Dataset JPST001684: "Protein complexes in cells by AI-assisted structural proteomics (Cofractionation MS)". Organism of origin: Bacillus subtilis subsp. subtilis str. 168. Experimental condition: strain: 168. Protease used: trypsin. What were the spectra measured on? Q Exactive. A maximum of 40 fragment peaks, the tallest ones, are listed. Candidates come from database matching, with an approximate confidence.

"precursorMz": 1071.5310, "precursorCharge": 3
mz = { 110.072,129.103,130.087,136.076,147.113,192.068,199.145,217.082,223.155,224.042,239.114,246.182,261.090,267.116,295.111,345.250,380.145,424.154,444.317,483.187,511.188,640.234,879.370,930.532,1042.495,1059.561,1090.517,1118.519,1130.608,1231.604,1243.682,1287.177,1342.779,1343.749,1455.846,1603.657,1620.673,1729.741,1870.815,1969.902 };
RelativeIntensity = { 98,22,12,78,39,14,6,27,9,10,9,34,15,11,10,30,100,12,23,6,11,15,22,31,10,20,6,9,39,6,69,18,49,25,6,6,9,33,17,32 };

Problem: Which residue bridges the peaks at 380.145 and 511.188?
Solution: Gap 131.043: methionine (M), residue mass 131.040.

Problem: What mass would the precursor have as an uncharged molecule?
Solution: Take the m/z, subtract 1.00728, multiply what remains by 3, and you get 3211.571 Da.

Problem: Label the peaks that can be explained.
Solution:
  110.072 imm. H
  129.103 y1-H2O
  130.087 y1-NH3
  136.076 imm. Y
  147.113 y1
  199.145 int(VV)
  217.082 b2
  239.114 int(TH)
  246.182 y2
  261.090 int(ME)
  267.116 int(YM-CO)
  295.111 int(YM)
  345.250 y3
  380.145 b3
  424.154 int(YME)
  444.317 y4
  511.188 b4
  640.234 b5
  879.370 b16++
  930.532 y9
  1059.561 y10
  1130.608 y11
  1243.682 y12
  1287.177 y25++
  1342.779 y13
  1455.846 y14
  1620.673 b15
  1870.815 b17
  1969.902 b18

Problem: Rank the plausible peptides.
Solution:
* TDYMEPVTHTESGTAHIVLAEGDNSIVVVK, 0.99